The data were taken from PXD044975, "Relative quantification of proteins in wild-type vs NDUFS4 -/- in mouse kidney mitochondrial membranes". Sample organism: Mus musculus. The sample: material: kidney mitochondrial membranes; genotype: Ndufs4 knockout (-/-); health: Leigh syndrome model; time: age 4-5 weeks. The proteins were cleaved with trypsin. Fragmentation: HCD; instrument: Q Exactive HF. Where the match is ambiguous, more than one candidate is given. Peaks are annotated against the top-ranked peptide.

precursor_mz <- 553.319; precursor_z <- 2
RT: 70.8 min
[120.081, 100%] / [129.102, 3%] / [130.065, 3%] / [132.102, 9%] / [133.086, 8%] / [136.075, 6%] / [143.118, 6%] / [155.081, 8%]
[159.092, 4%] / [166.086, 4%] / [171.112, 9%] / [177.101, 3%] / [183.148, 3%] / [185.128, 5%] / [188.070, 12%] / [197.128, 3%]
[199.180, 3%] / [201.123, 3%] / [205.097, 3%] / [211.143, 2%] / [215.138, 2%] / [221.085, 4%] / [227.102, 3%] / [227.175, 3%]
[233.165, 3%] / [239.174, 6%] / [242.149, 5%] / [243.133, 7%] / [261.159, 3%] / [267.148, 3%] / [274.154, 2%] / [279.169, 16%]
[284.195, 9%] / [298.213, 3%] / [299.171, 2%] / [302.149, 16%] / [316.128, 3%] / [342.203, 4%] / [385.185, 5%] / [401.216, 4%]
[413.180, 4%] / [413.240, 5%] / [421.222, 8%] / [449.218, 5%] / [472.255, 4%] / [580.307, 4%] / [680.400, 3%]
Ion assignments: 132.102 y(1) | 279.169 y(2) | 580.307 y(5) | 171.112 b(2) | 284.195 b(3) | 680.400 b(7) | 261.159 y(2)-H2O | 143.118 a(2) | 155.081 internal PG | 177.101 internal GF-CO | 185.128 internal AI | 199.180 internal II-CO | 205.097 internal GF | 215.138 internal IE-CO | 227.102 internal EP | 227.175 internal II | 243.133 internal IE | 298.213 internal AII | 302.149 internal PGF | 449.218 internal PGFF | 120.081 imm(F)
Shortlist:
* VAIIEPGFFL (99%)
Intensity explained: 66% | Cleavages seen: 6 of 9 | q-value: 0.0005 | Observed mass: 1104.623 Da